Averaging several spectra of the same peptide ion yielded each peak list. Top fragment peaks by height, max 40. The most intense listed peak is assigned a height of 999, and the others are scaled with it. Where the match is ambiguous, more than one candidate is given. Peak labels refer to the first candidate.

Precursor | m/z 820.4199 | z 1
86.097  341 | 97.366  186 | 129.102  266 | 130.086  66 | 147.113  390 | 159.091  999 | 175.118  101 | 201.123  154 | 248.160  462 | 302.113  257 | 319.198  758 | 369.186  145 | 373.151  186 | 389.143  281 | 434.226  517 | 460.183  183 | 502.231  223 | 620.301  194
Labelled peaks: 86.097 L/I immonium; 129.102 y1-H2O; 147.113 y1; 159.091 W immonium; 201.123 b2; 248.160 y2; 302.113 int WD; 319.198 y3; 373.151 int WDA; 389.143 int SWD; 434.226 y4; 460.183 int SWDA; 502.231 b4; 620.301 y5
Interpretation: LSWDATK
Match confidence: 0.99
Modified residues: none; Matched intensity: 91%; Bonds covered: 5 of 6; Residues the ladder does not order: L1-S2

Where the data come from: Sample origin: Escherichia coli. Fragmented using HCD.